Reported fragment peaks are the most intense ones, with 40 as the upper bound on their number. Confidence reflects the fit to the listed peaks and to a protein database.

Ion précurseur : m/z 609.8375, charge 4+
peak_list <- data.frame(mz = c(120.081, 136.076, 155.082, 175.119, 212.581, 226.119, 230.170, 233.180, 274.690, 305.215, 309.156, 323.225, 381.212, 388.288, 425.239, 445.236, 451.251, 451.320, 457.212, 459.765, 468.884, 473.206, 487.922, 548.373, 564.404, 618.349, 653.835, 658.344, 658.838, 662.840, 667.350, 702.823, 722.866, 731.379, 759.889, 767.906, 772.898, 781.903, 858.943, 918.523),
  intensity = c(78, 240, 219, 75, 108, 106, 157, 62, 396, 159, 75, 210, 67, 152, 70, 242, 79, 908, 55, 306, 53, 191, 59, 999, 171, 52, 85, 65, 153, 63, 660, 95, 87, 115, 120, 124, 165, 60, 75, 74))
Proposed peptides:
* [+304.2071]-RRWDQTADQTPGATPK[+304.2071] | 90%
Modified residues: a TMTpro tag on the N-terminus and a TMTpro tag on K16
Calculated monoisotopic mass: 2435.3167 Da
Share of listed intensity explained: 68%
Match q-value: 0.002
Source protein: Splicing factor 3B subunit 1 (Sf3b1, Q99NB9)
Protein's organism: Mus musculus
Observed mass: 2435.321 Da
Fragment ions:
y1+ 451.320
y2+ 548.373
y2++ 274.690
b4+ 918.523
b4++ 459.765
b8++ 667.350
b8+++ 445.236
b9++ 731.379
b9+++ 487.922
b10++ 781.903
b12++ 858.943
b4-NH3++ 451.251
b8-H2O++ 658.344
b8-NH3++ 658.838
b9-NH3++ 722.866
b10-H2O++ 772.898
internal PG 155.082
internal PGA 226.119
intact tag 305.215

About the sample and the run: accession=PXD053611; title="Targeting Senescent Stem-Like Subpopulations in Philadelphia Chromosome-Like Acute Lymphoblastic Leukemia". The sample was prepared from Mus musculus. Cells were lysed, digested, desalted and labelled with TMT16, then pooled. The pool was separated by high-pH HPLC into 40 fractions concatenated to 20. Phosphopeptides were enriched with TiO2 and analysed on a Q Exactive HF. Recorded for this sample: run type: fraction series; material: leukemia cells from xenograft; health: CRLF2-rearranged Ph-like B-cell acute lymphoblastic leukemia; treatment: ruxolitinib in vivo; extract: TiO2 phosphopeptide enrichment; mixed channels: ruxolitinib 0, 3, 7, 28, 56 days in two xenograft models; fraction: 19. Protein cleavage by trypsin. Fragmentation: HCD; instrument: Q Exactive HF.